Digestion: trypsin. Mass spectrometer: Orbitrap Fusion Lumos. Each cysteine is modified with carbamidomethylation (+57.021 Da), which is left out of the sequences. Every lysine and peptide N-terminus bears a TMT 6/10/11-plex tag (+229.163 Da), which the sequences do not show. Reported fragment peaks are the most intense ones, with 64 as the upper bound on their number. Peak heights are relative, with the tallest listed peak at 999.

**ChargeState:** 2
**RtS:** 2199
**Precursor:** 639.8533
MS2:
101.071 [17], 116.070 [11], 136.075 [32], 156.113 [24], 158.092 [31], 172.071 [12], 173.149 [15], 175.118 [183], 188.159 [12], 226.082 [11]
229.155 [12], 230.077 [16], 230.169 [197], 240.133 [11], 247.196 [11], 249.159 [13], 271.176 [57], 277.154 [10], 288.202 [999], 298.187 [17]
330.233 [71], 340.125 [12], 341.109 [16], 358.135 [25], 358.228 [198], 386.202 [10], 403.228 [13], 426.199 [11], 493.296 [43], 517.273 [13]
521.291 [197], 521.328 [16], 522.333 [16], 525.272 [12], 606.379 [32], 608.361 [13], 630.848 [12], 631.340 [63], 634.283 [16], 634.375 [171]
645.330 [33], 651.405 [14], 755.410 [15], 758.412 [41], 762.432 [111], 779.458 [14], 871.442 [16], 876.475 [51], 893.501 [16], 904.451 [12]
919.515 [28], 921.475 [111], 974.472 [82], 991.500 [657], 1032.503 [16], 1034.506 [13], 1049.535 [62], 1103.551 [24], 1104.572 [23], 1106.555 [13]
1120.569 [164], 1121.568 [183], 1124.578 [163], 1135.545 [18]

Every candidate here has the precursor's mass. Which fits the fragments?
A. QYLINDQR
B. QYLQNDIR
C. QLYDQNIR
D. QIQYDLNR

The answer is B.

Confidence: firm, 99%
Assignments: y2+ at 288.20; b6+ at 991.50; b1+ at 358.23; intact tag at 230.17; b2+ at 521.29; y1+ at 175.12; b3+ at 634.38; b4+ at 762.43; y7+ at 921.48; b6-NH3+ at 974.47; a1+ at 330.23; prec-NH3++ at 631.34; y2-NH3+ at 271.18; b5+ at 876.48; a2+ at 493.30; y6+ at 758.41; y5+ at 645.33; immonium Y at 136.08; a3+ at 606.38; y1-NH3+ at 158.09; int QND at 358.14; immonium Q at 101.07; int ND at 230.08; y4+ at 517.27; int YL-CO at 249.16; y3+ at 403.23; prec-H2O++ at 630.85; y7-NH3+ at 904.45; y3-NH3+ at 386.20; int YL at 277.15